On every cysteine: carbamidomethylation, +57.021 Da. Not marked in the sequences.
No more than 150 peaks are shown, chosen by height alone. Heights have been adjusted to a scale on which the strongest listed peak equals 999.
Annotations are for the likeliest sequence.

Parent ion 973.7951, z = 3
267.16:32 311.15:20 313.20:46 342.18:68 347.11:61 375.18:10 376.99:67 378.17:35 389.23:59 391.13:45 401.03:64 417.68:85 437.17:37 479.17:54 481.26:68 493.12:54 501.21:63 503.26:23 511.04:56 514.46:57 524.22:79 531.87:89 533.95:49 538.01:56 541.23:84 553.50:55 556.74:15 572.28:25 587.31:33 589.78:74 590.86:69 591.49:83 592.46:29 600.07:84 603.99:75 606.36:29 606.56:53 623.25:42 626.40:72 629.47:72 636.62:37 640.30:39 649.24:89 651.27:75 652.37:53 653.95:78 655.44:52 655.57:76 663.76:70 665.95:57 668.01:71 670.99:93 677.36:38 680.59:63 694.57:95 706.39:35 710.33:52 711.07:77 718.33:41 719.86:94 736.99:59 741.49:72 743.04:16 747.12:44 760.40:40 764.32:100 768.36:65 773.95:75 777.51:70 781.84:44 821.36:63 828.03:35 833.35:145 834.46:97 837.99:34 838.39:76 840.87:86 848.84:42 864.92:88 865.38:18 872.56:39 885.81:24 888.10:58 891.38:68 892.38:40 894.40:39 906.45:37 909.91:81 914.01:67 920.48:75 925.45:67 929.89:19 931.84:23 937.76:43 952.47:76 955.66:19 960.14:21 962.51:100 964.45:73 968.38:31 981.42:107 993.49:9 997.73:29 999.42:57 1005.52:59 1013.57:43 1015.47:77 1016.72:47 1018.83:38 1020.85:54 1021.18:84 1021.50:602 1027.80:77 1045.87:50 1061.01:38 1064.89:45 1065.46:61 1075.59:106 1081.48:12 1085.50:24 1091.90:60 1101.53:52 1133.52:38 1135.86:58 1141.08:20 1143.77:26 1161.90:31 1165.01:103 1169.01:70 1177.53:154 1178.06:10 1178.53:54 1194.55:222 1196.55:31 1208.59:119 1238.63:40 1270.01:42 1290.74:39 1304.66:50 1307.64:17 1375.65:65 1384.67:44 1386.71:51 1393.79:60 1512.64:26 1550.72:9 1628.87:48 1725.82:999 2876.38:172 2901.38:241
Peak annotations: 391.13: internal-GADM[+15.9949], 706.39: y6, 833.35: b7, 834.46: y7, 962.51: y9, 1075.59: y10, 1177.53: b10-NH3, 1178.53: b10-NH3 iso1, 1194.55: b10, 1725.82: y16
Putative peptide: LM[+15.9949]NTENNFTLPGADM[+15.9949]YLGAQLFDGVR, probability 60%
Observed mass: 2918.363 Da

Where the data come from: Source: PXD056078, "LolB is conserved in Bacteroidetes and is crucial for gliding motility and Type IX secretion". Species sampled: Flavobacterium johnsoniae. Protease: trypsin. The instrument used was timsTOF Pro.